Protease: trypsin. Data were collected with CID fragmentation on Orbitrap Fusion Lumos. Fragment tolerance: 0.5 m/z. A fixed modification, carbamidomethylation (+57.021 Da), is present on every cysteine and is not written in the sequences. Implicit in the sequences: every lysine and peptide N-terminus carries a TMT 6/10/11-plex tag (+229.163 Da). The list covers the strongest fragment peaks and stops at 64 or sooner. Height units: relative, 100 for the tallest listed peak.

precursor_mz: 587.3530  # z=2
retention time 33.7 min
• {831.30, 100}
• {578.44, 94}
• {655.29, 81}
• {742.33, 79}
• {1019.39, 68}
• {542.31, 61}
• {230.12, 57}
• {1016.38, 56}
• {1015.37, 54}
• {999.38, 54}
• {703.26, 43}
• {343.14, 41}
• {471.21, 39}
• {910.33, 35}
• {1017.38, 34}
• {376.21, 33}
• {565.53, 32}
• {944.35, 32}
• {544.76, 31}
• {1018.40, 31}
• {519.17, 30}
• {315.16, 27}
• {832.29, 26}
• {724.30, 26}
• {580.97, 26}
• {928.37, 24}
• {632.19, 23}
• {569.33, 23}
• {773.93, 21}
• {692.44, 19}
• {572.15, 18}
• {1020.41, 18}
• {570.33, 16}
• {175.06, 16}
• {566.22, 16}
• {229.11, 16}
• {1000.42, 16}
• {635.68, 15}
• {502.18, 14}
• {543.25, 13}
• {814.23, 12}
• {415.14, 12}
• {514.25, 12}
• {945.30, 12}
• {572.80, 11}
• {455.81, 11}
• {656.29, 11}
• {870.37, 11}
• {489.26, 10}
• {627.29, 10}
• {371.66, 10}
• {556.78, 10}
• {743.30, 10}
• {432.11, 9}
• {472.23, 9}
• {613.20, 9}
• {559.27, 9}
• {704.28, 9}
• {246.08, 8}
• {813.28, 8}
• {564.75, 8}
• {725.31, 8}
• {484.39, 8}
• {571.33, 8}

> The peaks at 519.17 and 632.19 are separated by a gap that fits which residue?
Observed 113.02, residue mass 113.08, matched to leucine or isoleucine (L/I).

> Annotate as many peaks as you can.
y1 +R (175.06), y2 +A (246.08), y3 +W (432.11), y4 +S (519.17), y5 +I (632.19), y6 +A (703.26), y7 +Q (831.30), b1 +L (343.14), b2 +Q (471.21), b3 +A (542.31), b4 +I (655.29), b5 +S (742.33), b6 +W (928.37), b7 +A (999.38), y3-NH3 (415.14), y7-H2O (813.28), b5-H2O (724.30), a1 (315.16), a3 (514.25), a4 (627.29), precursor-H2O++ (578.44), b2 M+1 (472.23), b3 M+1 (543.25), b4 M+1 (656.29), y6 M+1 (704.28), b5 M+1 (743.30), y7 M+1 (832.29), b7 M+1 (1000.42)

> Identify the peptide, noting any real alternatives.
  LQAISWAR | 0.99

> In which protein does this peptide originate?
CTP synthase 2 (CTPS2, Q9NRF8), residues 382 to 389.